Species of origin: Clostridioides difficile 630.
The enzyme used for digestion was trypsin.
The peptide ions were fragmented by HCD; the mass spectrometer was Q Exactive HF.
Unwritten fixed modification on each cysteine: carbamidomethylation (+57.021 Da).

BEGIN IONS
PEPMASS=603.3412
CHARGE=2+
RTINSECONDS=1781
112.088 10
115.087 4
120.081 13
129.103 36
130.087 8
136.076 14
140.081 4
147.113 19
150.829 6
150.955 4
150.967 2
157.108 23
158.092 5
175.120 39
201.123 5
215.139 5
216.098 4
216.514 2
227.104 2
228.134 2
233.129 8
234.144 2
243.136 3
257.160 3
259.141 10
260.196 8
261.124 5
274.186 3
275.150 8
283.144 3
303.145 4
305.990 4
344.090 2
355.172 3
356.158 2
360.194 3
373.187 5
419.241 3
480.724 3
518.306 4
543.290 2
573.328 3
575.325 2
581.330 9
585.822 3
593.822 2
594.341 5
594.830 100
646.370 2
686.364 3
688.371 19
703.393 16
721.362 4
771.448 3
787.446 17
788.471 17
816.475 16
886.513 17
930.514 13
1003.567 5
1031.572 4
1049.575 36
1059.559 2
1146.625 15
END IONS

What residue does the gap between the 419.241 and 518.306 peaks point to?
Observed 99.065, residue mass 99.068, matched to valine (V).

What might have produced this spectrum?
RYVVGAGINTR, high, 99%

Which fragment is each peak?
| m/z | ion |
|---|---|
| 112.088 | immonium R-NH3 |
| 136.076 | immonium Y |
| 157.108 | y1-H2O |
| 158.092 | y1-NH3 |
| 175.120 | y1 |
| 216.098 | int NT |
| 228.134 | int IN |
| 259.141 | y2-NH3 |
| 303.145 | b2-NH3 |
| 373.187 | y3-NH3 |
| 419.241 | b3 |
| 518.306 | b4 |
| 543.290 | y5-NH3 |
| 575.325 | b5 |
| 594.341 | parent-H2O++ |
| 594.830 | parent-NH3++ |
| 646.370 | b6 |
| 686.364 | b7-NH3 |
| 688.371 | y7 |
| 703.393 | b7 |
| 787.446 | y8 |
| 816.475 | b8 |
| 886.513 | y9 |
| 930.514 | b9 |
| 1003.567 | a10 |
| 1031.572 | b10 |
| 1049.575 | y10 |

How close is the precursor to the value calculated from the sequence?
By calculation the m/z is 603.3411, which means an error of +0.2 ppm.

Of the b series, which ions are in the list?
b3, b4, b5, b6, b7, b8, b9 and b10.

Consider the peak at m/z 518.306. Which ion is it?
The identity of the m/z 518.306 peak is b4: the first 4 residues (RYVV), charge 1+.

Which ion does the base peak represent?
m/z 594.830 is identified as parent-NH3++, representing the whole peptide after loss of ammonia.